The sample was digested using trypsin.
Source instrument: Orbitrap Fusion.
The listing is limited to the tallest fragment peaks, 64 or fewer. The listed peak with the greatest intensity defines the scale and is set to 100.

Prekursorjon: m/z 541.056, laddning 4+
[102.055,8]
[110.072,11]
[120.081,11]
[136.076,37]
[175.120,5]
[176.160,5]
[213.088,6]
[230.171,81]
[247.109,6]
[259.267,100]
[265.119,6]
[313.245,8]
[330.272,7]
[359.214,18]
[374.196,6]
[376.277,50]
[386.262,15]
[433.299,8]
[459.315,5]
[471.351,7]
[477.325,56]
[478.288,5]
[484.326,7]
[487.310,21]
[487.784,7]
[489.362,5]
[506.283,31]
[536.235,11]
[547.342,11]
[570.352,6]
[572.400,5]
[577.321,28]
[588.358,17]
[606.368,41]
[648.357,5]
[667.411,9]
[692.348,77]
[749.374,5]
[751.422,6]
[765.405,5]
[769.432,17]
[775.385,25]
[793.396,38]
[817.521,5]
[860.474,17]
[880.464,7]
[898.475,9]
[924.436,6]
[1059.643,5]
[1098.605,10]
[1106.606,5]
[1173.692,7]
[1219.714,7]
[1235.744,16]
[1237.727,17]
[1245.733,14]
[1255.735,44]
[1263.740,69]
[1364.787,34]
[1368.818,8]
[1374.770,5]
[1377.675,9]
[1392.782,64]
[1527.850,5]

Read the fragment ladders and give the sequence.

The precursor ion (m/z 541.056, charge 4+) has a neutral mass of 2160.195 Da.

For the y series, read from the C-terminus and start from water plus a proton (19.018):
y1 376.277: +357.259 = K(+229.16)
y2 477.325: +101.048 = T
y3 606.368: +129.043 = E
y4 769.432: +163.064 = Y
y5 898.475: +129.043 = E
y6 1255.735: +357.260 = K(+229.16)
y7 1368.818: +113.083 = L/I
Last y -> MH+ (whole peptide): 792.38 = a gap (residues unknown)

With a proton (1.007) as the starting point, the b ladder from the N-terminus reads:
b1 359.214: +358.207 = E with the terminal +229.16
b2 506.283: +147.069 = F
b3 577.321: +71.038 = A
b4 692.348: +115.027 = D
b5 793.396: +101.048 = T
b7 1263.740: +470.344 = maybe K(+229.16) + L/I; order not shown
b8 1392.782: +129.042 = E

Assigned peptide (+229.16)-EFADTLK(+229.16)EYETK(+229.16), theoretical mass 2160.192 Da. Caveat: nothing in these steps tells L from I.

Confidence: almost certain
Annotation: {"102.055": "imm. E", "120.081": "imm. F", "136.076": "imm. Y", "230.171": "tag ion", "359.214": "b1", "376.277": "y1", "459.315": "y2-H2O", "471.351": "int LK(+229.16)", "477.325": "y2", "478.288": "a2", "487.310": "int K(+229.16)E", "506.283": "b2", "572.400": "int TLK(+229.16)", "577.321": "b3", "588.358": "y3-H2O", "606.368": "y3", "692.348": "b4", "751.422": "y4-H2O", "765.405": "a5", "769.432": "y4", "775.385": "b5-H2O", "793.396": "b5", "880.464": "y5-H2O", "898.475": "y5", "1235.744": "a7", "1237.727": "y6-H2O", "1245.733": "b7-H2O", "1255.735": "y6", "1263.740": "b7", "1364.787": "a8", "1368.818": "y7", "1374.770": "b8-H2O", "1392.782": "b8"}